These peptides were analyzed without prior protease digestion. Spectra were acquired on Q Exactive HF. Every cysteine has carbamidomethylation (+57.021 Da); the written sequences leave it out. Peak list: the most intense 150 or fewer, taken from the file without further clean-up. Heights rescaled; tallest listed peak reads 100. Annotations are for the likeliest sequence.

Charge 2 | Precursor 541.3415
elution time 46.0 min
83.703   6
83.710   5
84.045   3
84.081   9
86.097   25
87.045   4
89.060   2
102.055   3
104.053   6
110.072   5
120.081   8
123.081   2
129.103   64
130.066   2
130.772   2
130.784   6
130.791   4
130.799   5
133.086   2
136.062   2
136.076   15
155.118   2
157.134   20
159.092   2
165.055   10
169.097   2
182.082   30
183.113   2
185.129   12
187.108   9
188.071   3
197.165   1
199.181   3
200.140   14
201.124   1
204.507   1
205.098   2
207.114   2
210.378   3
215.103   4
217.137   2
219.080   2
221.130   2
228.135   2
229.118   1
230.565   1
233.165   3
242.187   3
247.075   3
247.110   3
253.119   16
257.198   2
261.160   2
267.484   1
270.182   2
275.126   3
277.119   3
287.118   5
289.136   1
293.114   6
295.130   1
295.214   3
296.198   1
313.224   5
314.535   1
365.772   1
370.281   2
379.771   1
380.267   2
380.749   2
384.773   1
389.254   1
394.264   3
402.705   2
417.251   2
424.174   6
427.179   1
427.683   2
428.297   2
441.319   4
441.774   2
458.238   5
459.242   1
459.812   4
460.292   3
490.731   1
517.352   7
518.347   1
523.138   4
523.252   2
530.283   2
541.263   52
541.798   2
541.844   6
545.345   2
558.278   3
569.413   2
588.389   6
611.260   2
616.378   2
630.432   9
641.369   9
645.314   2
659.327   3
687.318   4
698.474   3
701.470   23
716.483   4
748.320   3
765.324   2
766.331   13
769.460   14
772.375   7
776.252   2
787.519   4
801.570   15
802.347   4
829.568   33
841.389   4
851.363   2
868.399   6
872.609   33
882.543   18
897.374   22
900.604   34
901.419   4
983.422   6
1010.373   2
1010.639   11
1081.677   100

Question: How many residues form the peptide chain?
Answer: Residues: 9.

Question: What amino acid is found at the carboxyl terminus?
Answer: Y (tyrosine).

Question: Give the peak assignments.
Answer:
84.081	K-NH3 immonium
86.097	L/I immonium
120.081	F immonium
136.076	Y immonium
182.082	y(1)
183.113	b(2)-NH3
200.140	b(2)
253.119	y(2)
295.214	b(3)-H2O
296.198	b(3)-NH3
313.224	b(3)
370.281	KLK internal
389.254	KFI internal
441.319	b(4)
441.774	y(7) 2+
460.292	KFIA internal
517.352	LKKF internal
569.413	b(5)
641.369	y(5)
698.474	b(6)-H2O
716.483	b(6)
769.460	y(6)
801.570	a(7)
829.568	b(7)
872.609	a(8)
882.543	y(7)
900.604	b(8)
1010.639	y(8)
1081.677	precursor

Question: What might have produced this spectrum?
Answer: AKLKKFIAY
Reliability: 0.99
Next best: none